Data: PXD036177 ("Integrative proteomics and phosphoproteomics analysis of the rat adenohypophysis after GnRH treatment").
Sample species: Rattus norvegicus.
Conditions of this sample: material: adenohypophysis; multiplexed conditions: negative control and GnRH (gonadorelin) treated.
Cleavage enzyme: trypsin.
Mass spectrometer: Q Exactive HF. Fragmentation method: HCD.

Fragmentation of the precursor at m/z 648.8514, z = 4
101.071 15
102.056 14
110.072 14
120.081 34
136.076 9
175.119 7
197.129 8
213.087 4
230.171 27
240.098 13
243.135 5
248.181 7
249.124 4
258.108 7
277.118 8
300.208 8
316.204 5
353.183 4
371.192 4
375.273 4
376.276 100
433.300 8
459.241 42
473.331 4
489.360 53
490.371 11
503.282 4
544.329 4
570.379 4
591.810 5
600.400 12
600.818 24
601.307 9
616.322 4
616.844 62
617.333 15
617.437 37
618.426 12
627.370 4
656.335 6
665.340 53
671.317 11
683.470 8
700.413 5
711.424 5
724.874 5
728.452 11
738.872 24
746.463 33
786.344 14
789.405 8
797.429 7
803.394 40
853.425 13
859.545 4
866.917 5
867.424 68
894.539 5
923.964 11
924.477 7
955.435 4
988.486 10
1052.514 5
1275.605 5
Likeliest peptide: (+229.16)-NDPDDGK(+229.16)EFEQIEQLK(+229.16)
Conf.: very high
Lower-ranked matches: -
Elemental formula: C105[13C]12H185N24[15N]3O38
Mass error: +3.0 ppm
Share of listed intensity explained: 67%
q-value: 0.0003
Protein: Embigin (Emb, O88775)
Order taken from the database: N1-D2, P3-D4, G6-K7
Fragment assignments: 101.071 (immonium Q), 102.056 (immonium E), 120.081 (immonium F), 213.087 (int(DP)), 230.171 (tag ion), 240.098 (int(EQ-H2O)), 243.135 (int(IE)), 249.124 (int(EF-CO)), 258.108 (int(EQ)), 277.118 (int(EF)), 353.183 (int(EQI-H2O)), 371.192 (int(EQI)), 376.276 (y1), 459.241 (b2), 489.360 (y2), 544.329 (int(GK(+229.16)E)), 591.810 (b7-H2O 2+), 600.818 (b7 2+), 656.335 (b8-H2O 2+), 665.340 (b8 2+), 671.317 (b4), 728.452 (y4-H2O), 738.872 (b9 2+), 746.463 (y4), 786.344 (b5), 803.394 (b10 2+), 859.545 (y5), 867.424 (b11 2+), 923.964 (b12 2+), 988.486 (b13 2+), 1052.514 (b14 2+)